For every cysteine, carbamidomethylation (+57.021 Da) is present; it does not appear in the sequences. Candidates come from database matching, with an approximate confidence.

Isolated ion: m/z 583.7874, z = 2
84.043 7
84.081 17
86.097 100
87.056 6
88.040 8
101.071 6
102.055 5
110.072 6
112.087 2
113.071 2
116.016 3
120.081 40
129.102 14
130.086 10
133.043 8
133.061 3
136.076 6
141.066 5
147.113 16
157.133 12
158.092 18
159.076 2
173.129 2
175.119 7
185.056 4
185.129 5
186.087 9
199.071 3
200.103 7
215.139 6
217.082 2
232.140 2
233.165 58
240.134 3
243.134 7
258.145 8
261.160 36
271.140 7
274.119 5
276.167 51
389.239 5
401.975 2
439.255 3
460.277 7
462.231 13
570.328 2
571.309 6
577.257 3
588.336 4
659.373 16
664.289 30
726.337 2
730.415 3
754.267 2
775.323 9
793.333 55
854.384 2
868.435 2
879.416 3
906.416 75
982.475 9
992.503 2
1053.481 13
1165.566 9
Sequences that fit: {"IFIESDADTR": 0.99}
Monoisotopic mass: 1165.5615 Da; Cleavages seen: 8 of 9; Precursor neutral mass: 1165.560 Da; Residues the ladder does not order: A7-D8
Peak identities:
84.043 7 imm E-H2O
84.081 17 none
86.097 100 imm L/I
87.056 6 none
88.040 8 imm D
101.071 6 none
102.055 5 imm E
110.072 6 none
112.087 2 imm R-NH3
113.071 2 none
116.016 3 none
120.081 40 imm F
129.102 14 none
130.086 10 none
133.043 8 none
133.061 3 none
136.076 6 none
141.066 5 none
147.113 16 none
157.133 12 none
158.092 18 y_1-NH3+
159.076 2 none
173.129 2 none
175.119 7 y_1+
185.056 4 none
185.129 5 none
186.087 9 none
199.071 3 internal-ES-H2O
200.103 7 none
215.139 6 internal-IE-CO
217.082 2 internal-ES
232.140 2 none
233.165 58 a_2+
240.134 3 none
243.134 7 internal-IE
258.145 8 none
261.160 36 b_2+
271.140 7 none
274.119 5 none
276.167 51 y_2+
389.239 5 none
401.975 2 none
439.255 3 none
460.277 7 none
462.231 13 y_4+
570.328 2 none
571.309 6 none
577.257 3 y_5+
588.336 4 none
659.373 16 none
664.289 30 y_6+
726.337 2 none
730.415 3 none
754.267 2 none
775.323 9 y_7-H2O+
793.333 55 y_7+
854.384 2 none
868.435 2 none
879.416 3 none
906.416 75 y_8+
982.475 9 none
992.503 2 none
1053.481 13 y_9+
1165.566 9 none

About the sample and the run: Sample: Schistosoma mansoni. The sample: material: esophageal fragment; time: adult, 45 days after mouse infection. Protease: trypsin.